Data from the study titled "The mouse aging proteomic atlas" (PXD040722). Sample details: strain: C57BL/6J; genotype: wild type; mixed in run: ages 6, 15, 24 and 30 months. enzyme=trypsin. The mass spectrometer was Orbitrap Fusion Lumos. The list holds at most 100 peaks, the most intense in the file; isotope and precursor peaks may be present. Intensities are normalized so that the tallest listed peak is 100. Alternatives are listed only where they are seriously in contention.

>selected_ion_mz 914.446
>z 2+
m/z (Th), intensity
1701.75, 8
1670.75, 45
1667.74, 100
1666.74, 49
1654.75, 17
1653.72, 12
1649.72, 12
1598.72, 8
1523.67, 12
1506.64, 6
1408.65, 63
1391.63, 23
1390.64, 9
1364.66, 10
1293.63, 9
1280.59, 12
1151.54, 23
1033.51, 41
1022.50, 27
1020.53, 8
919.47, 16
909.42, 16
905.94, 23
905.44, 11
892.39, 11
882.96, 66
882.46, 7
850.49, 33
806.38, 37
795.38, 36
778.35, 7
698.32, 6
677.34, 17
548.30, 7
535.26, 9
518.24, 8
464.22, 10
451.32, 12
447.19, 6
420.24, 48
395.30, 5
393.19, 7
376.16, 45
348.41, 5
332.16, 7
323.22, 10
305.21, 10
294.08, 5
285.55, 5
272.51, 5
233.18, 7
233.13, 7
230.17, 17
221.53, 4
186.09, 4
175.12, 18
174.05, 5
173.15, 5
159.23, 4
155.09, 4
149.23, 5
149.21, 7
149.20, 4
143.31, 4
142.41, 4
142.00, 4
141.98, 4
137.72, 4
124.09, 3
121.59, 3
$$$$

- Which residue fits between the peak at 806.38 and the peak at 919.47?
  The gap is 113.09, which matches leucine or isoleucine (L/I), residue mass 113.08.

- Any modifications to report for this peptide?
  Yes; a TMTpro tag on the N-terminus and dioxidation on W11.

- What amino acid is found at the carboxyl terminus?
  Arginine (R).

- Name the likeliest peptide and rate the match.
  (+304.21)-DQEELNPYAAW(+31.99)R - 0.90

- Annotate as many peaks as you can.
  175.12 -> y1 | 393.19 -> y2 | 464.22 -> y3 | 535.26 -> y4 | 698.32 -> y5 | 795.38 -> y6 | 909.42 -> y7 | 1022.50 -> y8 | 1151.54 -> y9 | 1280.59 -> y10 | 1408.65 -> y11 | 420.24 -> b1 | 548.30 -> b2 | 677.34 -> b3 | 806.38 -> b4 | 919.47 -> b5 | 1033.51 -> b6 | 1293.63 -> b8 | 1364.66 -> b9 | 376.16 -> y2-NH3 | 447.19 -> y3-NH3 | 518.24 -> y4-NH3 | 778.35 -> y6-NH3 | 892.39 -> y7-NH3 | 1390.64 -> y11-H2O | 1391.63 -> y11-NH3 | 905.44 -> precursor-H2O++ | 905.94 -> precursor-NH3++ | 332.16 -> internal-PYA | 305.21 -> tag ion

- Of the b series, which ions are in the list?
  b1, b2, b3, b4, b5, b6, b8 and b9.

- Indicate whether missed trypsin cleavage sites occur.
  No, none.

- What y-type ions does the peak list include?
  y1, y2, y3, y4, y5, y6, y7, y8, y9, y10 and y11.